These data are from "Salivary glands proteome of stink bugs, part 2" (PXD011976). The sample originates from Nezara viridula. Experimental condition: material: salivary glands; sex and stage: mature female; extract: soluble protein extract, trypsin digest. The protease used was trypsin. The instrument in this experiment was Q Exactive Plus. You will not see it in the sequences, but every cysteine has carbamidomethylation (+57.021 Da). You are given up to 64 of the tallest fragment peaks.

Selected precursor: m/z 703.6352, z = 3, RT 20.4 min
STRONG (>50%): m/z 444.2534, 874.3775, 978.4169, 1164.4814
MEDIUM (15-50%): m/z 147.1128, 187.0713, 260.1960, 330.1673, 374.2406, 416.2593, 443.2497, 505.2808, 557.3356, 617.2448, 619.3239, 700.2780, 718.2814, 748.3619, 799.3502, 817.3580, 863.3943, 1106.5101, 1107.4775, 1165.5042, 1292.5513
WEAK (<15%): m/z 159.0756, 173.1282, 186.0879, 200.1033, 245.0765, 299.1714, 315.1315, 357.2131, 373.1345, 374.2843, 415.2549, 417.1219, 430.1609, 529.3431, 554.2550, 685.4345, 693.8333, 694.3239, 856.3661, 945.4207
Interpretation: DKDEETVGAGEDDENMNLK
Probability correct: 99%
Runners-up: none
Mods: none; Theoretical neutral mass: 2107.8852 Da; Error: -0.7 ppm; Explained intensity: 73%; Bond coverage: 14 of 18; Protein match: RNA helicase (NEZAVI_LOCUS13975, A0A9P0HPN9); Position in protein: 581-599
Labelled peaks:
- y1, 147.11
- internal GE-CO, 159.08
- internal GAG, 186.09
- internal GE, 187.07
- internal DE, 245.08
- y2, 260.20
- internal GAGE, 315.13
- internal ETV, 330.17
- y3-NH3, 357.21
- internal AGED, 373.13
- y3, 374.24
- y4, 505.28
- b5, 617.24
- y5, 619.32
- b6-H2O, 700.28
- b6, 718.28
- y6, 748.36
- b7-H2O, 799.35
- b7, 817.36
- b8-H2O, 856.37
- y7, 863.39
- b8, 874.38
- b9, 945.42
- y8, 978.42
- y9, 1107.48
- y10, 1164.48
- y12, 1292.55